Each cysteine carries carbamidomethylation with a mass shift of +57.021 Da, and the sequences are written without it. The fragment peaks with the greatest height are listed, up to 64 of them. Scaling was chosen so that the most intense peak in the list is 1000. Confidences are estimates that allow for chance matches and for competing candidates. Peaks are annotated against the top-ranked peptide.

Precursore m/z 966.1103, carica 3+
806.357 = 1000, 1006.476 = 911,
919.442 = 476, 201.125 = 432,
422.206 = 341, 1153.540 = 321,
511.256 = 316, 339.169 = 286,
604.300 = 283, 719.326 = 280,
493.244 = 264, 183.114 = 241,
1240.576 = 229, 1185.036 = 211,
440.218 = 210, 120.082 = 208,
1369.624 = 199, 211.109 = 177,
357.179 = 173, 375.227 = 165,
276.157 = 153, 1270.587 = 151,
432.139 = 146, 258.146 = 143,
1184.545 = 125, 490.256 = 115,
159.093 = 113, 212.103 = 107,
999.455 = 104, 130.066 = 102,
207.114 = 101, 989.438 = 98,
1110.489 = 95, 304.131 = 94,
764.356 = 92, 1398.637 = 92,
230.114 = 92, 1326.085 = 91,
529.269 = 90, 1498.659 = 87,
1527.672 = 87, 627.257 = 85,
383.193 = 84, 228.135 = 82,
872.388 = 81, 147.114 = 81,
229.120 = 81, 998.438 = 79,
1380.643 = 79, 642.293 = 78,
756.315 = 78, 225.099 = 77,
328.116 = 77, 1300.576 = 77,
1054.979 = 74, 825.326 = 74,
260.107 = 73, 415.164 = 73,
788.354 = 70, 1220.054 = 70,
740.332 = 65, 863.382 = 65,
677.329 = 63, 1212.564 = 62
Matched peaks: 147.114 y1; 276.157 y2; 375.227 y3; 490.256 y4; 604.300 y5; 719.326 y6; 806.357 y7; 919.442 y8; 1006.476 y9; 1153.540 y10; 1240.576 y11; 1369.624 y12; 1498.659 y13; 998.438 y17²⁺; 1054.979 y18²⁺; 1184.545 y20²⁺; 1220.054 y21²⁺; 1270.587 y22²⁺; 229.120 b2; 357.179 b3; 529.269 b5; 788.354 b7; 1212.564 b11; 1398.637 b12; 1527.672 b13; 764.356 b13²⁺; 872.388 b15²⁺; 989.438 b17²⁺; 258.146 y2-H2O; 130.066 y2-NH3²⁺; 1110.489 y19-NH3²⁺; 1326.085 y23-NH3²⁺; 211.109 b2-H2O; 339.169 b3-H2O; 440.218 b4-H2O; 511.256 b5-H2O; 642.293 b6-H2O; 1380.643 b12-H2O; 863.382 b15-H2O²⁺; 201.125 a2; 212.103 internal QT-H2O; 225.099 internal SH; 228.135 internal VQ; 230.114 internal QT; 260.107 internal MQ; 432.139 internal SDND; 120.082 immonium F; 159.093 immonium W
Call: EVQTAMQISHSWEESFSLSDNDVEK
ID confidence: high
Close rivals: n/a
Modified residues: none
Elemental formula: C123H186N32O47S
Monoisotopic mass: 2895.2869 Da
Precursor mass error: +7.7 ppm
Observed mass: 2895.309 Da

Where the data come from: The sample analysed here came from Homo sapiens. The proteins were cleaved with trypsin. How were the ions fragmented? By HCD.